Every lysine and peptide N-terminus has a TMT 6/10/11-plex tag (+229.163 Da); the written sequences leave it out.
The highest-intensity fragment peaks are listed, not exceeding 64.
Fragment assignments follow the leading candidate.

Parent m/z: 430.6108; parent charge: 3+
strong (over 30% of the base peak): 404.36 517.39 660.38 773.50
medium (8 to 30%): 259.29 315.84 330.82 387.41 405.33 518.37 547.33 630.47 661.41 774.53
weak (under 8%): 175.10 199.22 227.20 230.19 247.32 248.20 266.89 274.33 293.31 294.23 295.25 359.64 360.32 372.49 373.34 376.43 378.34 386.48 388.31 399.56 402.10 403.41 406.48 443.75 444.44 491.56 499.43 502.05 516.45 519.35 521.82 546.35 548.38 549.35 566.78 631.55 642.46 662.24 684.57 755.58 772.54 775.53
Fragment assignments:
259.29  b2^2
315.84  b3^2
330.82  y4^2
372.49  b4^2
387.41  y5^2
517.39  b2
518.37  b2 isotope
547.33  y3
548.38  y3 isotope
630.47  b3
631.55  b3 isotope
660.38  y4
661.41  y4 isotope
773.50  y5
774.53  y5 isotope
Assignment: RMILGNK
Confidence: 0.75
Other candidates: nothing close
Neutral mass: 1288.811 Da

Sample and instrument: Sampled organism(s): Homo sapiens. Conditions of this sample: extract: KDM4C chromatin immunoprecipitation (RIME). Digestion protease: trypsin. Tandem mass spectra were obtained on LTQ Orbitrap Velos by means of CID fragmentation. Fragments were measured at unit resolution, so match them within 0.5 m/z.